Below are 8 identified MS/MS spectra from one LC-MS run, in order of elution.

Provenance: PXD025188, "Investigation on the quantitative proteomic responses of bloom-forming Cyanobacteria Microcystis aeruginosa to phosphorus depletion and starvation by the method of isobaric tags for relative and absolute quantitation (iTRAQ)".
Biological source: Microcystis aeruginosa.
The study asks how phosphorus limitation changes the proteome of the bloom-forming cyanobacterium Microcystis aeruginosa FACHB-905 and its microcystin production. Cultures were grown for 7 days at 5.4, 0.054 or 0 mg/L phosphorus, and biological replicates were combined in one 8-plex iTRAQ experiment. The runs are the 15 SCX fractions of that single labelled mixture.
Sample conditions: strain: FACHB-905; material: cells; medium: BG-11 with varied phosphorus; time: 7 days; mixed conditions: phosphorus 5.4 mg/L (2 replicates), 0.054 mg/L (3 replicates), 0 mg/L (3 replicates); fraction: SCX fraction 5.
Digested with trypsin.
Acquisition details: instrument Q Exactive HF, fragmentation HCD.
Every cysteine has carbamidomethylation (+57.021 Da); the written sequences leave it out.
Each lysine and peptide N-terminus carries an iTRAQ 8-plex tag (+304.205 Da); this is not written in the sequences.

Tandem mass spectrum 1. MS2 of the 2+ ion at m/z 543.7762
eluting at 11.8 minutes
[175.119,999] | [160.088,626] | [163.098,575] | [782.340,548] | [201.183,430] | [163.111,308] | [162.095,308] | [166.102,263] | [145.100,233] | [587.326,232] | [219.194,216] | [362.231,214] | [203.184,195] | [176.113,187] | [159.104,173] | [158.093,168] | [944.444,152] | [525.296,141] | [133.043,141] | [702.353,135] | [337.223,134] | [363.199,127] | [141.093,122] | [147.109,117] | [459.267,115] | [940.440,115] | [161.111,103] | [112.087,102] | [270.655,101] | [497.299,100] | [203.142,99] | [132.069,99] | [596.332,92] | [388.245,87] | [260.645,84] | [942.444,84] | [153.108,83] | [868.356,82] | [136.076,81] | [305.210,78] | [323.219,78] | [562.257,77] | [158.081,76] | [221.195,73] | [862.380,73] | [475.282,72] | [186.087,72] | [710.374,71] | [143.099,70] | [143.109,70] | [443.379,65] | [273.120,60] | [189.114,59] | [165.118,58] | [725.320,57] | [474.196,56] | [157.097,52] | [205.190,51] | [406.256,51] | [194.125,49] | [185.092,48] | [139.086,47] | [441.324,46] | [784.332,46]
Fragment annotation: 175.119 y1, 362.231 b1, 158.093 y1-NH3, 525.296 b2, 112.087 R-NH3 immonium, 497.299 a2, 596.332 b3, 136.076 Y immonium, 305.210 whole tag, 562.257 y5, 710.374 b4, 273.120 y2-NH3, 725.320 y6, 474.196 y4-NH3
Proposed peptides:
1) GYANSDR (confidence 0.98)
Molecular formula: C38[13C]7H71N14[15N]O16; Calculated mass: 1085.5408 Da

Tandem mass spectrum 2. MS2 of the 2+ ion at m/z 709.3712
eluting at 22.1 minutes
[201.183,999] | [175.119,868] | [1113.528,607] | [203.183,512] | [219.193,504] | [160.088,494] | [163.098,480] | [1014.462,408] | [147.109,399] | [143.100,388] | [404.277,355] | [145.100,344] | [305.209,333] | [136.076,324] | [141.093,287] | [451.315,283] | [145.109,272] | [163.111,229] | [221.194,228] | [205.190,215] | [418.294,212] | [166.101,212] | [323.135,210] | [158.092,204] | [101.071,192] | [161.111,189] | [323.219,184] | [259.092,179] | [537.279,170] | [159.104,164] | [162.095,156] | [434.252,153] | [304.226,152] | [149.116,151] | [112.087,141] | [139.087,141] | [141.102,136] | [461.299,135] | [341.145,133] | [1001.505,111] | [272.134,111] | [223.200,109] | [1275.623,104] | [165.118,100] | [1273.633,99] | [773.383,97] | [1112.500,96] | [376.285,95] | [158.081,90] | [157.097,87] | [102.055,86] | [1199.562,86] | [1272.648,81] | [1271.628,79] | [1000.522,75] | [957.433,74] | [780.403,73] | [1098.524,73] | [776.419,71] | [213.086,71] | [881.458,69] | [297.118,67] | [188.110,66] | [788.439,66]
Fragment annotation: 175.119 y1, 1014.462 y8, 404.277 b1, 305.209 whole tag, 136.076 Y immonium, 158.092 y1-NH3, 101.071 Q immonium, 537.279 y4, 112.087 R-NH3 immonium, 461.299 b2, 272.134 y2-NH3, 376.285 a1, 102.055 E immonium, 957.433 y7, 881.458 b5
Proposed peptides:
1) VGYQEFTNR (confidence 0.98)
Molecular formula: C56[13C]7H96N17[15N]O19; Calculated mass: 1416.7304 Da

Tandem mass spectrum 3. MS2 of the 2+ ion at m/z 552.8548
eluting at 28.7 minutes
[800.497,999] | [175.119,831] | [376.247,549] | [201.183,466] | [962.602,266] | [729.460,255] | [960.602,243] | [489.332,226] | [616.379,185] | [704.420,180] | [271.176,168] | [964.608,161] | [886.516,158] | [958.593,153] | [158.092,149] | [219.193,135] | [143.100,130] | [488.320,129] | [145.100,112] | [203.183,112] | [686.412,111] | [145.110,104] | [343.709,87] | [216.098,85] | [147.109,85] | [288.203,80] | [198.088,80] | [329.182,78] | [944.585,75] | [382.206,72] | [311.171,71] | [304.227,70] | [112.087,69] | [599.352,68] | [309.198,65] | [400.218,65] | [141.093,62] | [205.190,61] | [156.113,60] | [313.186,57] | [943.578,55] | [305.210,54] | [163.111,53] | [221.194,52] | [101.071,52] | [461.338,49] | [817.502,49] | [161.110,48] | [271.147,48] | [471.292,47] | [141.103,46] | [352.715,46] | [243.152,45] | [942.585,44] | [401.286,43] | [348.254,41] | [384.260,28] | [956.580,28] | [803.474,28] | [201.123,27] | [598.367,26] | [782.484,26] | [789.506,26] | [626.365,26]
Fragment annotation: 175.119 y1, 376.247 b1, 729.460 y6, 489.332 b2, 616.379 y5, 704.420 b4, 271.176 y2-NH3, 158.092 y1-NH3, 488.320 y4, 686.412 b4-H2O, 216.098 internal QS, 288.203 y2, 198.088 internal QS-H2O, 329.182 internal IQS, 311.171 internal IQS-H2O, 112.087 R-NH3 immonium, 599.352 y5-NH3, 305.210 whole tag, 101.071 Q immonium, 461.338 a2, 817.502 b5, 471.292 y4-NH3, 401.286 y3, 348.254 a1, 384.260 y3-NH3, 201.123 internal SL, 598.367 y5-H2O
Proposed peptides:
1) AIQSLLR (confidence 0.99)
Molecular formula: C42[13C]7H89N14[15N]O13; Calculated mass: 1103.6969 Da

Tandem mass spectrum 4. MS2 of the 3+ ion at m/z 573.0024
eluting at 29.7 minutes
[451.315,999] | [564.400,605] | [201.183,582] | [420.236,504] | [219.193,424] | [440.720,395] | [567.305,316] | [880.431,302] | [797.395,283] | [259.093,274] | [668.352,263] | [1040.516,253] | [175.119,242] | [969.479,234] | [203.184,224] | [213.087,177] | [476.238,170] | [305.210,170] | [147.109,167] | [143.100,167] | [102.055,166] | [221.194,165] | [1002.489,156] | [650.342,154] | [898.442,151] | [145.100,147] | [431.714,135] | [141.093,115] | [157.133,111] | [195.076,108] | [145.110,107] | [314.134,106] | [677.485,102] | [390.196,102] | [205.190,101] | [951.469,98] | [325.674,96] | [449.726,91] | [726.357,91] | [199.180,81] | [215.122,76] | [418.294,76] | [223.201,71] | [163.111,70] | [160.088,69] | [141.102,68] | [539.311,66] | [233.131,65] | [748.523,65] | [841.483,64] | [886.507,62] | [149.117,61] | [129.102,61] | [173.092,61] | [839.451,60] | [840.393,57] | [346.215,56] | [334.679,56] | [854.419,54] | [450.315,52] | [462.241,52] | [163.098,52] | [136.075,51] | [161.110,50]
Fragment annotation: 451.315 y1, 564.400 y2, 420.236 b1, 567.305 b2, 880.431 b5-H2O, 797.395 b4, 668.352 b3, 1040.516 b7, 969.479 b6, 305.210 whole tag, 102.055 E immonium, 650.342 b3-H2O, 898.442 b5, 677.485 y3, 951.469 b6-H2O, 539.311 a2, 748.523 y4, 173.092 internal TA
Proposed peptides:
1) DFTETAAILK (confidence 0.99)
Molecular formula: C64[13C]14H129N17[15N]2O23; Calculated mass: 1715.9919 Da

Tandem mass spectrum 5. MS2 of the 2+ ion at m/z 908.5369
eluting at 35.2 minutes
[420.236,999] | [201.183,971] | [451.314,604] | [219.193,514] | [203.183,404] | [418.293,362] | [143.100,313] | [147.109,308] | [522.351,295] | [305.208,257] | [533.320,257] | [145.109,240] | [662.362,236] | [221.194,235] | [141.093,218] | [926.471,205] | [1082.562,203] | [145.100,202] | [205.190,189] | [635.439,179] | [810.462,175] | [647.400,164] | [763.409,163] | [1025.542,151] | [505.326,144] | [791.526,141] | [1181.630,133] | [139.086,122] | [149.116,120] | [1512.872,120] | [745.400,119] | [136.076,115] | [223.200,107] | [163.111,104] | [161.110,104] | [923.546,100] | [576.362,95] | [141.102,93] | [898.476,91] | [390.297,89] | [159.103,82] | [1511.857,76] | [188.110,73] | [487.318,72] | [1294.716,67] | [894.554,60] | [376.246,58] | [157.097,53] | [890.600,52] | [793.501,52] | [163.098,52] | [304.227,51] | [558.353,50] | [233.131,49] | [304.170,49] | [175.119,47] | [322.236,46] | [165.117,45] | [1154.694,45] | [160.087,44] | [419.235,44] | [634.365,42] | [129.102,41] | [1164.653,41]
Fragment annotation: 420.236 b1, 451.314 y1, 522.351 y2, 305.208 whole tag, 533.320 b2, 662.362 b3, 926.471 b5, 1082.562 b7, 635.439 y3, 763.409 b4, 1025.542 b6, 505.326 a2, 791.526 y5, 1181.630 b8, 745.400 b4-H2O, 136.076 Y immonium, 898.476 a5, 1294.716 b9, 890.600 y6, 1154.694 y8, 634.365 a3
Proposed peptides:
1) DIETYVGVLAK (confidence 0.99)
Molecular formula: C69[13C]14H138N18[15N]2O24; Calculated mass: 1815.0603 Da

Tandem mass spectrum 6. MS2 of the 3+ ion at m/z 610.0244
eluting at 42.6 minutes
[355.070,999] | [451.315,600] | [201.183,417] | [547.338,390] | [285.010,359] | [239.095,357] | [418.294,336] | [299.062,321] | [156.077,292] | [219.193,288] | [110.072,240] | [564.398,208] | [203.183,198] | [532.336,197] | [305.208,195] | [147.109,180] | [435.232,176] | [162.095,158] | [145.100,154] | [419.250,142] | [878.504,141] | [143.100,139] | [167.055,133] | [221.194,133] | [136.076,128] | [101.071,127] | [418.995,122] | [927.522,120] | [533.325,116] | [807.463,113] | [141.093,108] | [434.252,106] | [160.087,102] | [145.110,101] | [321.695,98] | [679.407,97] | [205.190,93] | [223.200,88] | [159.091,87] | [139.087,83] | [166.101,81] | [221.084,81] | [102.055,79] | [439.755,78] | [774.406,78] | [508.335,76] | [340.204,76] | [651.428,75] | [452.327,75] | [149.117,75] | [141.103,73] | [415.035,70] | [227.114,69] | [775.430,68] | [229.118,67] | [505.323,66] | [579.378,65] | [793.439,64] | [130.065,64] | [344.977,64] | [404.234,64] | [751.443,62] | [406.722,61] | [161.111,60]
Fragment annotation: 451.315 y1, 564.398 y2, 532.336 b2, 305.208 whole tag, 419.250 b1, 878.504 b5, 101.071 Q immonium, 807.463 b4, 679.407 b3, 102.055 E immonium, 651.428 y3
Proposed peptides:
1) NLFQAVEASLK (confidence 0.90)
Molecular formula: C69[13C]14H138N20[15N]2O23; Calculated mass: 1827.0716 Da

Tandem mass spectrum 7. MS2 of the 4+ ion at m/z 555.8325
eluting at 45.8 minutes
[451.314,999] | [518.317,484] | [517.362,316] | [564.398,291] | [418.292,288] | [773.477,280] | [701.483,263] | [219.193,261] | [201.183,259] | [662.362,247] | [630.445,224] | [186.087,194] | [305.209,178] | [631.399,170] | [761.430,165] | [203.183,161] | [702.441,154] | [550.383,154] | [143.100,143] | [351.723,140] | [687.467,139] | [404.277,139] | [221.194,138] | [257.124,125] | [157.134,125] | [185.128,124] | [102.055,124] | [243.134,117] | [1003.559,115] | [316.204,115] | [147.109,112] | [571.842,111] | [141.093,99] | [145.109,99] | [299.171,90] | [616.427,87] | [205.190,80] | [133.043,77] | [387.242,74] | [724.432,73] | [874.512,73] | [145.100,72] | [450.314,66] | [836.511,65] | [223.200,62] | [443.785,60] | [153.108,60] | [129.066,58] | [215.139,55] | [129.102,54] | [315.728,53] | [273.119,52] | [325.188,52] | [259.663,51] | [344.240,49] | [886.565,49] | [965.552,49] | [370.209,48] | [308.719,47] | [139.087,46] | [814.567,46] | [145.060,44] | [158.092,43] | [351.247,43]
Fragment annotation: 451.314 y1, 518.317 b2, 564.398 y2, 773.477 b5, 305.209 whole tag, 631.399 b3, 702.441 b4, 404.277 b1, 257.124 internal ANA, 102.055 E immonium, 299.171 internal NIA, 724.432 y11²⁺, 836.511 y5, 273.119 internal SGQ, 886.565 b6, 965.552 y6, 370.209 internal NIAA
Proposed peptides:
1) VNIAAIANAIESGQLK (confidence 0.99)
Molecular formula: C84[13C]14H170N26[15N]2O29; Calculated mass: 2219.3099 Da
Probably co-isolated: LEDVLEIVK, 3+, precursor 556.01. Ions: 550.383 y2, 662.362 b3, 761.430 b4, 874.512 b5, 1003.559 b6

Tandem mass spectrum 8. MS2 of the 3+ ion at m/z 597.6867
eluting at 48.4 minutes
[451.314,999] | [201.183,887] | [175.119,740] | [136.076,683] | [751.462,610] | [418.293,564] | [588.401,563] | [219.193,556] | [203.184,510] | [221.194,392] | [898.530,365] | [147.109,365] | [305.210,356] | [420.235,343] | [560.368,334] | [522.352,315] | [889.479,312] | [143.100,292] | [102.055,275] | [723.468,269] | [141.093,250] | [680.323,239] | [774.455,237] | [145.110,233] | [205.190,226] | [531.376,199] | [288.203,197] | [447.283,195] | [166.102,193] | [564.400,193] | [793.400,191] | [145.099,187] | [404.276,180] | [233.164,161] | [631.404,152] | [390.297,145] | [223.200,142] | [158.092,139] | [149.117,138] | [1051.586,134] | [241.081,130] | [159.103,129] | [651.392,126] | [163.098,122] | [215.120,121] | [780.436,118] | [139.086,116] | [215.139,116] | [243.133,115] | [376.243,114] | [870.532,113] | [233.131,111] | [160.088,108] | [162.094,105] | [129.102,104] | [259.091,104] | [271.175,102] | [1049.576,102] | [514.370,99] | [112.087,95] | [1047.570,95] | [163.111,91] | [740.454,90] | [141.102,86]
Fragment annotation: 451.314 y1, 136.076 Y immonium, 751.462 b4, 418.293 b1, 588.401 b3, 898.530 b5, 305.210 whole tag, 522.352 y2, 102.055 E immonium, 723.468 a4, 531.376 b2, 390.297 a1, 651.392 y3, 780.436 y4, 870.532 a5
Proposed peptides:
1) ILGYFIEEAK (confidence 0.99)
Molecular formula: C71[13C]14H135N17[15N]2O22; Calculated mass: 1790.0439 Da